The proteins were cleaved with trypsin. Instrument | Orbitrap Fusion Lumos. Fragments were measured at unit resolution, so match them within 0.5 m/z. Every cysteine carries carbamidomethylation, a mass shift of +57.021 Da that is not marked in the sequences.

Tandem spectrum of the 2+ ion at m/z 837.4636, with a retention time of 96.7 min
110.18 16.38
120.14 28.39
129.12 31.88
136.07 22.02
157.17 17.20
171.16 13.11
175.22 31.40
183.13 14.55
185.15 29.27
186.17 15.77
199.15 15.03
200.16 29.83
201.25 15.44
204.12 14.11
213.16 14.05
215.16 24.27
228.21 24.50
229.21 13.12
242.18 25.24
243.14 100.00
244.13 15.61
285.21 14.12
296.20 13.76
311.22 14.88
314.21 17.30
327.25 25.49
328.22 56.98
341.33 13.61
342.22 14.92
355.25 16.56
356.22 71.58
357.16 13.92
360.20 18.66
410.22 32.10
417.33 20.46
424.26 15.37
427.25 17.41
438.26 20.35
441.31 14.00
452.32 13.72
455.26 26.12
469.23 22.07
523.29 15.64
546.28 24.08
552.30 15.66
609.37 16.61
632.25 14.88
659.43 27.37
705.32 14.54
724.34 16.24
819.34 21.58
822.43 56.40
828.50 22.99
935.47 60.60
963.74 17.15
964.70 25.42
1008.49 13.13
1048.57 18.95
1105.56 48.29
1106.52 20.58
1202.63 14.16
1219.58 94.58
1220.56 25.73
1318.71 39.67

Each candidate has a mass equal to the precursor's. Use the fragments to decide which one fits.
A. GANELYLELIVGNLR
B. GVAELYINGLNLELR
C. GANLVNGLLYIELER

C - GANLVNGLLYIELER. Matched b and y ions per candidate: 3 for A, 7 for B and 14 for C.

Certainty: confident
Assigned peaks:
| m/z | ion |
|---|---|
| 129.12 | b2 |
| 136.07 | Y immonium |
| 157.17 | y1-H2O |
| 175.22 | y1 |
| 215.16 | a3 |
| 243.14 | b3 |
| 328.22 | a4 |
| 356.22 | b4 |
| 357.16 | b4 isotope |
| 417.33 | y3 |
| 427.25 | a5 |
| 438.26 | b5-NH3 |
| 455.26 | b5 |
| 546.28 | y4 |
| 552.30 | b6-NH3 |
| 609.37 | b7-NH3 |
| 659.43 | y5 |
| 822.43 | y6 |
| 828.50 | parent-H2O++ |
| 935.47 | y7 |
| 1048.57 | y8 |
| 1105.56 | y9 |
| 1106.52 | y9 isotope |
| 1202.63 | y10-NH3 |
| 1219.58 | y10 |
| 1220.56 | y10 isotope |
| 1318.71 | y11 |